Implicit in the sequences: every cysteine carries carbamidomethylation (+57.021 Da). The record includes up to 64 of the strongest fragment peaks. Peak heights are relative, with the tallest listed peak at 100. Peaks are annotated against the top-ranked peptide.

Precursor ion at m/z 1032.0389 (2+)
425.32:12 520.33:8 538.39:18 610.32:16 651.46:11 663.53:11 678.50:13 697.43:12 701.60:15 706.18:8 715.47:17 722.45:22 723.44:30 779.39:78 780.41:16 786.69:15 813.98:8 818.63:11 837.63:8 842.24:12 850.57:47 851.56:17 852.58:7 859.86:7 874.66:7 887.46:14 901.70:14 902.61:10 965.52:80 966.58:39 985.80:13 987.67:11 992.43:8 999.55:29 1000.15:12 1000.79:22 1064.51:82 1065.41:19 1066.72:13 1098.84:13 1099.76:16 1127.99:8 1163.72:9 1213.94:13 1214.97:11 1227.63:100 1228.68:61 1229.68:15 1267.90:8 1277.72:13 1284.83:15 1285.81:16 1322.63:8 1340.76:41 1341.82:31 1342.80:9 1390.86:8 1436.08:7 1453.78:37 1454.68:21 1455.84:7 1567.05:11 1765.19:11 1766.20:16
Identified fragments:
mz,ion
722.45,y6
779.39,y7
850.57,y8
965.52,y9
1064.51,y10
1227.63,y11
1340.76,y12
1453.78,y13
610.32,b6
723.44,b7
999.55,b9
1098.84,b10
1284.83,b12
1322.63,y12-H2O
818.63,b8-H2O
780.41,y7 iso1
851.56,y8 iso1
966.58,y9 iso1
1065.41,y10 iso1
1228.68,y11 iso1
1454.68,y13 iso1
First choice: IGQPTLLLYVDAGPETM[Oxidation]TK (confidence 99%)
Chemical formula: C92H151N21O30S
Theoretical neutral mass: 2062.0656 Da
Mass error: -1.2 ppm
Backbone bonds with an ion: 8 of 18
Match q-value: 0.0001
Measured neutral mass: 2062.063 Da

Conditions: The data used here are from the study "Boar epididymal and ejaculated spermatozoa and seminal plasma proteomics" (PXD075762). This one is from Sus scrofa domesticus. Experimental condition: strain: Pietrain; material: epididymal spermatozoa; health: mature fertile; fraction: gel band 14; extract: SDS extraction, SDS-PAGE in-gel tryptic digest. Digestion of the proteins employed trypsin. Acquisition details: instrument LTQ Orbitrap Velos, fragmentation CID. MS2 resolution: low (0.5 m/z tolerance).